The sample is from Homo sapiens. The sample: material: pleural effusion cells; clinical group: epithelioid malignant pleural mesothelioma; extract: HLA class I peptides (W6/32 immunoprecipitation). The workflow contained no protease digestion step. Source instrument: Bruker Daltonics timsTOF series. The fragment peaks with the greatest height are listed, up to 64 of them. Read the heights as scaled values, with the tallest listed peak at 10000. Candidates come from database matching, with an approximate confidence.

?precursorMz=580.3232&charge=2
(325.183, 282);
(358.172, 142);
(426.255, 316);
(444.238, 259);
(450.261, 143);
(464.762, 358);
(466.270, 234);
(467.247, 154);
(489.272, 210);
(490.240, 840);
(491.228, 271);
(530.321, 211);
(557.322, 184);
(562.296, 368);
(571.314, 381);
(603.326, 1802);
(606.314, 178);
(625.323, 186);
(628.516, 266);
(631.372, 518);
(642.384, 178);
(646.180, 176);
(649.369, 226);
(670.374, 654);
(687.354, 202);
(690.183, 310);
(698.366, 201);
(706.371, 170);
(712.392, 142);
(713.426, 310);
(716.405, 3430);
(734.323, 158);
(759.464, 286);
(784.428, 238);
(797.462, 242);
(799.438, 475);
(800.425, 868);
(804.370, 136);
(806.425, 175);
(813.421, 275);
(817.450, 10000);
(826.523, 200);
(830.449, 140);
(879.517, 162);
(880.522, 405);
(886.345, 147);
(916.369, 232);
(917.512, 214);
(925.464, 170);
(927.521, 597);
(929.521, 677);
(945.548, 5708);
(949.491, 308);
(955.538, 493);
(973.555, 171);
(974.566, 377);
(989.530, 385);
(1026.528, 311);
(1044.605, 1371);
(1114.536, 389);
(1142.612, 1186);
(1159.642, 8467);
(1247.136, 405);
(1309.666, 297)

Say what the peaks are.
490.240 -> y3 +REW; 603.326 -> y4 +L; 716.405 -> y5 +L; 817.450 -> y6 +T; 945.548 -> y7 +K; 1044.605 -> y8 +V; 444.238 -> b4; 557.322 -> b5 +L; 826.523 -> b7 +LR; 955.538 -> b8 +E; 698.366 -> y5-H2O; 799.438 -> y6-H2O; 800.425 -> y6-NH3; 927.521 -> y7-H2O; 464.762 -> y7-NH3++; 325.183 -> b3-H2O; 571.314 -> parent-H2O++; 1159.642 -> parent

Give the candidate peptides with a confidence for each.
DVKTLLREW 0.99

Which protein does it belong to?
DNA repair protein REV1 (REV1, Q9UBZ9), residues 1167 to 1175.

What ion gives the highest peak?
Peak m/z 817.450 -> y6: the last 6 residues (TLLREW), charge 1+.

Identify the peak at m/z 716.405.
What appears at m/z 716.405 is y5, namely the last 5 residues (LLREW), charge 1+.